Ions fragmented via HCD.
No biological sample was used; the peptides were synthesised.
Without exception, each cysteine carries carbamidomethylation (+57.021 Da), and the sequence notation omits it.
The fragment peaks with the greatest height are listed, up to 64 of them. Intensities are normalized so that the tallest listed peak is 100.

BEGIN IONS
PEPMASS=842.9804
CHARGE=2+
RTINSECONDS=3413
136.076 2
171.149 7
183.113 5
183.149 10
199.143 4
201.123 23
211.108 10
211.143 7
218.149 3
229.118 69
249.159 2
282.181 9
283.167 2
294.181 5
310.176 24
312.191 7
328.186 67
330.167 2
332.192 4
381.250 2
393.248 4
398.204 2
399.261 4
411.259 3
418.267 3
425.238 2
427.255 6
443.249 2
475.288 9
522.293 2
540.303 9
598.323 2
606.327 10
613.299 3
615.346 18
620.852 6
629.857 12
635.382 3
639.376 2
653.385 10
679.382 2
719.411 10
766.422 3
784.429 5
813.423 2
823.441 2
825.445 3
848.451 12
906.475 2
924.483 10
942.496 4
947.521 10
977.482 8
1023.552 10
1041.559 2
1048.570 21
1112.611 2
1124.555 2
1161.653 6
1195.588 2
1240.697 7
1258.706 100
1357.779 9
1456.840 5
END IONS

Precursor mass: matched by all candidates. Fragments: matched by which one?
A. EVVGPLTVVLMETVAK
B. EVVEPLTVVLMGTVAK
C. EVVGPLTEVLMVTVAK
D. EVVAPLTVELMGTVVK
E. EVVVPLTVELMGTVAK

E
Matched b and y ions: 7 for A, 10 for B, 8 for C, 5 for D and 16 for E.

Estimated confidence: 99%
Marked peaks: 171.15 (internal VV-CO) | 183.15 (internal PL-CO) | 199.14 (internal VV) | 201.12 (a2) | 211.11 (b2-H2O) | 211.14 (internal PL) | 218.15 (y2) | 229.12 (b2) | 294.18 (internal PLT-H2O) | 310.18 (b3-H2O) | 312.19 (internal PLT) | 328.19 (b3) | 330.17 (internal TVE) | 399.26 (a4) | 411.26 (internal VPLT) | 418.27 (y4) | 427.26 (b4) | 443.25 (internal LTVE) | 475.29 (y5) | 540.30 (internal PLTVE) | 606.33 (y6) | 620.85 (y12-H2O^2) | 629.86 (y12^2) | 653.39 (internal PLTVEL) | 719.41 (y7) | 848.45 (y8) | 947.52 (y9) | 1048.57 (y10) | 1161.65 (y11) | 1240.70 (y12-H2O) | 1258.71 (y12) | 1357.78 (y13) | 1456.84 (y14)